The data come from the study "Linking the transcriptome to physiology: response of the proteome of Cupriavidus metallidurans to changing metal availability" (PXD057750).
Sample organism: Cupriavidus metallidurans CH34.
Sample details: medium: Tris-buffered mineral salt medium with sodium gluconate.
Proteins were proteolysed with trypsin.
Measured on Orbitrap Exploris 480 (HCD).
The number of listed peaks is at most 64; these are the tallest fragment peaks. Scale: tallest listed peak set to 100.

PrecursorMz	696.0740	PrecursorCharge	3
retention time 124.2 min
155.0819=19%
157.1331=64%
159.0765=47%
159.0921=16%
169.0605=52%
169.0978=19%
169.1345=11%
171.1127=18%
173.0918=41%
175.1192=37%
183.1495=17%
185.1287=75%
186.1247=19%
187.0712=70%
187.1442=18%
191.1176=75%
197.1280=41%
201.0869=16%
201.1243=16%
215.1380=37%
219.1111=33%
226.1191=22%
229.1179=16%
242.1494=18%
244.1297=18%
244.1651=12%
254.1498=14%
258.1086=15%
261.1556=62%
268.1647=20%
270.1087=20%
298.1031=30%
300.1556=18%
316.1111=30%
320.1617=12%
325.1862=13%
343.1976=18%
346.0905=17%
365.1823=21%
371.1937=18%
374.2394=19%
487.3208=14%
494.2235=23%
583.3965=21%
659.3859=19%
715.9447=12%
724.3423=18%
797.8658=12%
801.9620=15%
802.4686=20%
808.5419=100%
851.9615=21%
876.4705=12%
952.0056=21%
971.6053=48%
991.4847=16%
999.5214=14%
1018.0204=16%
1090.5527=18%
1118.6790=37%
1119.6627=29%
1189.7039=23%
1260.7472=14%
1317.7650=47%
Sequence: LAEGIATIGAAFYPKPVIVR, very strong
PTMs: none
Molecular formula: C99H160N24O25
Error: +0.7 ppm
Share of listed intensity explained: 35%
Bonds covered: 11 of 19
Taxon: Cupriavidus metallidurans
Order not shown by the fragments: L1-A2, E3-G4, A6-I8, P14-K15, P16-V19
Fragment assignments:
155.0819=19% "?"
157.1331=64% "a2"
159.0765=47% "?"
159.0921=16% "?"
169.0605=52% "?"
169.0978=19% "?"
169.1345=11% "?"
171.1127=18% "?"
173.0918=41% "?"
175.1192=37% "y1"
183.1495=17% "?"
185.1287=75% "b2"
186.1247=19% "?"
187.0712=70% "?"
187.1442=18% "?"
191.1176=75% "?"
197.1280=41% "?"
201.0869=16% "?"
201.1243=16% "?"
215.1380=37% "?"
219.1111=33% "?"
226.1191=22% "?"
229.1179=16% "?"
242.1494=18% "internal-GIA"
244.1297=18% "?"
244.1651=12% "?"
254.1498=14% "?"
258.1086=15% "internal-AEG"
261.1556=62% "?"
268.1647=20% "?"
270.1087=20% "?"
298.1031=30% "?"
300.1556=18% "internal-EGI"
316.1111=30% "?"
320.1617=12% "?"
325.1862=13% "?"
343.1976=18% "a4"
346.0905=17% "?"
365.1823=21% "?"
371.1937=18% "b4"
374.2394=19% "?"
487.3208=14% "?"
494.2235=23% "?"
583.3965=21% "y5"
659.3859=19% "y12^2+"
715.9447=12% "?"
724.3423=18% "?"
797.8658=12% "?"
801.9620=15% "y15^2+"
802.4686=20% "y15^2+ isotope"
808.5419=100% "y7"
851.9615=21% "?"
876.4705=12% "?"
952.0056=21% "?"
971.6053=48% "y8"
991.4847=16% "?"
999.5214=14% "?"
1018.0204=16% "?"
1090.5527=18% "?"
1118.6790=37% "y9"
1119.6627=29% "?"
1189.7039=23% "y10"
1260.7472=14% "y11"
1317.7650=47% "y12"